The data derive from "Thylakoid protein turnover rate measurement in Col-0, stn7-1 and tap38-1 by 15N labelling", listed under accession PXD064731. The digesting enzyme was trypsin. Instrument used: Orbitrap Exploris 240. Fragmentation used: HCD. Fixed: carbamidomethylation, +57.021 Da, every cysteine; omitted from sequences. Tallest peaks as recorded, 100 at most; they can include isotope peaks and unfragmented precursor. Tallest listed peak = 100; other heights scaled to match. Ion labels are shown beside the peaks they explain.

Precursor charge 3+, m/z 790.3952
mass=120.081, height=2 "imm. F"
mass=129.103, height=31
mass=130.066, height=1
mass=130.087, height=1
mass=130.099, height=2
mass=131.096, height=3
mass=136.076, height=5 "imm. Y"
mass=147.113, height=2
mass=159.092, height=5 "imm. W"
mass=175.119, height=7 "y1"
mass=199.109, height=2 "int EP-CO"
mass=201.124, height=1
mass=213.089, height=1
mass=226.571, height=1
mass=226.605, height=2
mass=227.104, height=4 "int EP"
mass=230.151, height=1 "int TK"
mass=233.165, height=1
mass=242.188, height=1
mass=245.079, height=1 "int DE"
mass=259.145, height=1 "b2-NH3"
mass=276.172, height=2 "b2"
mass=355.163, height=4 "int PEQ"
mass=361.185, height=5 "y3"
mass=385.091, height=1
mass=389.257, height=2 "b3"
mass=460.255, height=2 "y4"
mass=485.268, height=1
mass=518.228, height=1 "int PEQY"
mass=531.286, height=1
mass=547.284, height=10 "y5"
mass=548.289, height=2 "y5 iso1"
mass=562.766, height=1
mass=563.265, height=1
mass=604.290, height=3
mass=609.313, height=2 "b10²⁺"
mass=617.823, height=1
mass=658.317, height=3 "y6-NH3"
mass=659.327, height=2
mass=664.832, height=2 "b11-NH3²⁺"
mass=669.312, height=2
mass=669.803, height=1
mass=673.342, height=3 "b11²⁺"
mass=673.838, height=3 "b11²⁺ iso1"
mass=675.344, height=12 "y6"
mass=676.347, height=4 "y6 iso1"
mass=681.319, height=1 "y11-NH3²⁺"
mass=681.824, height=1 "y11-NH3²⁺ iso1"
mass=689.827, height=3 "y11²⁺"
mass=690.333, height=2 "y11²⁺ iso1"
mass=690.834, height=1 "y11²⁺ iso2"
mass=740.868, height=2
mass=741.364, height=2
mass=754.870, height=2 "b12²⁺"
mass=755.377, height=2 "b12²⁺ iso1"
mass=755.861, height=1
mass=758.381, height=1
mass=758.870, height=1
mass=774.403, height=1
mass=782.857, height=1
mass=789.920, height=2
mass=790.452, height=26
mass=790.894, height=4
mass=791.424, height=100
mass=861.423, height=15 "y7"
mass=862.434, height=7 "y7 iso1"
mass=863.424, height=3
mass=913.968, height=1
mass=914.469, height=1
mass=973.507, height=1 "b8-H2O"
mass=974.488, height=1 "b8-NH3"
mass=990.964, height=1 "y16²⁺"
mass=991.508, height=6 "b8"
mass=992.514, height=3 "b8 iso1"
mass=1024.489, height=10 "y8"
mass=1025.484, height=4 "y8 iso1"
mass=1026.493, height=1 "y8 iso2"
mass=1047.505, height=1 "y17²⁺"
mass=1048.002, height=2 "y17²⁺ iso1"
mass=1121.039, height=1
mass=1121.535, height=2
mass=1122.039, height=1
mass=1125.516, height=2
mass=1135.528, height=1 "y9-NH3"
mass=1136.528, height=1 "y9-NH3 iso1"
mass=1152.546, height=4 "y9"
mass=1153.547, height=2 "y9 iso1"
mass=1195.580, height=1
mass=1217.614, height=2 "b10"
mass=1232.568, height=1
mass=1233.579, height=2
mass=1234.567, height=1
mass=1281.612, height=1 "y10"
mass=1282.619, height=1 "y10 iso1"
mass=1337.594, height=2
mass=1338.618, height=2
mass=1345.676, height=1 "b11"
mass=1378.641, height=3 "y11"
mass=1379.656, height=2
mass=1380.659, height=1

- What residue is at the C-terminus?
  Arginine, written R.

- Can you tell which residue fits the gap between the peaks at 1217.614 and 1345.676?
  A residue mass of 128.059, that of glutamine (Q), matches the observed gap of 128.062.

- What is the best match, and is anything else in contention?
  KFITKDEEPEQYWQSVGER
Posterior probability: 0.99

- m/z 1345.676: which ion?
  m/z 1345.676, ion b11, the first 11 residues (KFITKDEEPEQ), charge 1+.